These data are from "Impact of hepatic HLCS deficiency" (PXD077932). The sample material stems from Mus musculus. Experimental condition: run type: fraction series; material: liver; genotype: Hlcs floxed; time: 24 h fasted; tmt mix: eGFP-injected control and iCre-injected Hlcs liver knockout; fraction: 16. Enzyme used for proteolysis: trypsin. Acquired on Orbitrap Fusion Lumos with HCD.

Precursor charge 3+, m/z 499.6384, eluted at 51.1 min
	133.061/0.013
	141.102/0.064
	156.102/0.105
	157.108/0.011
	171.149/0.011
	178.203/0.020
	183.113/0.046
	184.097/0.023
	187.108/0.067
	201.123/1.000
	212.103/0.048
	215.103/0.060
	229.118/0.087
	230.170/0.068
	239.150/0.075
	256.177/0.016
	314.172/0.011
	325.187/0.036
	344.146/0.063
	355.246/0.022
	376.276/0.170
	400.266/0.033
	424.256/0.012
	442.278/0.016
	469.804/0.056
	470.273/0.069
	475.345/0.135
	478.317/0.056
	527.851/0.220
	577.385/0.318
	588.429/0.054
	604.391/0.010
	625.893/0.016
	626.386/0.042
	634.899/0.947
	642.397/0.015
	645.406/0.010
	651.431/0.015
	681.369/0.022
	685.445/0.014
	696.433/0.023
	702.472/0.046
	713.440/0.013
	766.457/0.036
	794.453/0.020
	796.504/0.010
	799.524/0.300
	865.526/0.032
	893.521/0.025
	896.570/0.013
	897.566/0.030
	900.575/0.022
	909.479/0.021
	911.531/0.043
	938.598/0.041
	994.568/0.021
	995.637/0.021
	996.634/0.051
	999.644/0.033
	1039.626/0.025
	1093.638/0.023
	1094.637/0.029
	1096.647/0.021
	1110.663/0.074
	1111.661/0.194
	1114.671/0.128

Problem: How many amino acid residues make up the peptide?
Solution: 11 amino acid residues.

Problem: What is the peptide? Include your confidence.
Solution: DIDVVRPNIVK[TMT6plex]
Assignment confidence: high

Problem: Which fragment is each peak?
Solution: {"internal DV-CO": 187.108, "a2": 201.123, "internal PN": 212.103, "internal DV": 215.103, "b2": 229.118, "whole tag": 230.170, "internal VR": 256.177, "internal DVV": 314.172, "internal PNI": 325.187, "b3": 344.146, "internal VVR": 355.246, "y1": 376.276, "y5^2": 400.266, "internal PNIV": 424.256, "y6-NH3^2": 469.804, "internal DVVR": 470.273, "y2": 475.345, "y6^2": 478.317, "y7^2": 527.851, "y8^2": 577.385, "y3": 588.429, "y9-H2O^2": 625.893, "y9-NH3^2": 626.386, "y9^2": 634.899, "y4-NH3": 685.445, "y4": 702.472, "y5": 799.524, "b8": 909.479, "y6-NH3": 938.598}

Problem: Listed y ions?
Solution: y1, y2, y3, y4, y5, y6, y7, y8 and y9.

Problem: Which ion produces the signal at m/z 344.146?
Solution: The ion at m/z 344.146 is b3, corresponding to the first 3 residues (DID), charge 1+.